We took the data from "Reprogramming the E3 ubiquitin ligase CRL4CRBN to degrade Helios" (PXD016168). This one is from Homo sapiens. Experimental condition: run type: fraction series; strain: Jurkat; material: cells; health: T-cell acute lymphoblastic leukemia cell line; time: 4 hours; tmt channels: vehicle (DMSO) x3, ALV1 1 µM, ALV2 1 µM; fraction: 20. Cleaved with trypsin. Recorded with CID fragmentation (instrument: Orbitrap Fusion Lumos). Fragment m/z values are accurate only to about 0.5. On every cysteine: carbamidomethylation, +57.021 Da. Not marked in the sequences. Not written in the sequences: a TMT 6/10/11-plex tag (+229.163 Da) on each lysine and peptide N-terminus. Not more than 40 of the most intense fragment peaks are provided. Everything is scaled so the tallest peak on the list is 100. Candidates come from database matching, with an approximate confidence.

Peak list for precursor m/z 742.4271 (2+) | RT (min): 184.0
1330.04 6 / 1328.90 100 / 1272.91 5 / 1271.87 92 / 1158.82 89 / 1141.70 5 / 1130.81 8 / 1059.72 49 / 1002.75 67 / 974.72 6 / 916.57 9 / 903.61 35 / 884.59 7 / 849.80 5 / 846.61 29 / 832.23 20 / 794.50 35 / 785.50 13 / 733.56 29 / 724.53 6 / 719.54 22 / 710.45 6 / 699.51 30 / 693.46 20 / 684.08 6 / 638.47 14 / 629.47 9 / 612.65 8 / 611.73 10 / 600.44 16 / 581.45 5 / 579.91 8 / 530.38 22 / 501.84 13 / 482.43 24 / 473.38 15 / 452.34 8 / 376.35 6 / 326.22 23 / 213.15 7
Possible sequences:
1. LQEVFGVGVLGH [confident]
Modifications: only the fixed ones | Cleavages seen: 9 of 11 | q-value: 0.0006 | Protein match: GTPase IMAP family member 6 (GIMAP6, Q6P9H5) | Residues: 146-157 | Protein's organism: Homo sapiens | Precursor neutral mass: 1482.840 Da | Order taken from the database: L1-E3
Marked peaks:
mz,ion
213.15,y2
326.22,y3
482.43,y5
581.45,y6
600.44,b3
638.47,y7
699.51,b4
733.56,parent-H2O^2
785.50,y8
846.61,b5
884.59,y9
903.61,b6
974.72,a7
1002.75,b7
1059.72,b8
1130.81,a9
1158.82,b9
1271.87,b10
1272.91,b10+i
1328.90,b11
1330.04,b11+i